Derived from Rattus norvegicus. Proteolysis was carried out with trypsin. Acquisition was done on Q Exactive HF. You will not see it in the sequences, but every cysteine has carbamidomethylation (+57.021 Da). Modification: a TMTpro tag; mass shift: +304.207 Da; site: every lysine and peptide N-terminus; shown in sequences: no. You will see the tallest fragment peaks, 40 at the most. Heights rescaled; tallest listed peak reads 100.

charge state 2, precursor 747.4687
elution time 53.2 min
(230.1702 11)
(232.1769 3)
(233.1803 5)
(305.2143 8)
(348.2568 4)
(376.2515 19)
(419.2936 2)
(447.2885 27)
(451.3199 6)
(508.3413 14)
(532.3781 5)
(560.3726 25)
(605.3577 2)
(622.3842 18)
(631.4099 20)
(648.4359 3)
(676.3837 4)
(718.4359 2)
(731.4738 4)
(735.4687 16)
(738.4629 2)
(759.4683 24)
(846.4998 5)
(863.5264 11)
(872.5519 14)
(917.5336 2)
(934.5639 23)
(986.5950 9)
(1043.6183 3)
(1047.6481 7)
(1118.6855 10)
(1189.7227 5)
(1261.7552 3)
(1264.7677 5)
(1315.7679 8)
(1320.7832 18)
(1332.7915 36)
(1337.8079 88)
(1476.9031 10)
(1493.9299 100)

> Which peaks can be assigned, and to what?
y1: 451.32
y2: 508.34
y3: 622.38
y4: 735.47
y5: 863.53
y6: 934.56
y7: 1047.65
y8: 1118.69
b1: 376.25
b2: 447.29
b3: 560.37
b4: 631.41
b5: 759.47
b6: 872.55
b7: 986.60
b8: 1043.62
y3-NH3: 605.36
y4-NH3: 718.44
y5-NH3: 846.50
y6-NH3: 917.53
a1: 348.26
a2: 419.29
a3: 532.38
a5: 731.47
precursor-H2O²⁺: 738.46
precursor: 1493.93
tag ion: 305.21

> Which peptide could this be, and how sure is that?
AAIAQLNGK
Est. probability: 0.99

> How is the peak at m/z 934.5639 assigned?
m/z 934.5639 = y6; the last 6 residues (AQLNGK), charge 1+.

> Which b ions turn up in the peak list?
b1, b2, b3, b4, b5, b6, b7 and b8.

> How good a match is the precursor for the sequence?
The m/z calculates to 747.4684, so the error is +0.4 ppm.

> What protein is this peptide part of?
RNA-binding protein 14 (Rbm14, M0R9Q1), residues 127 to 135.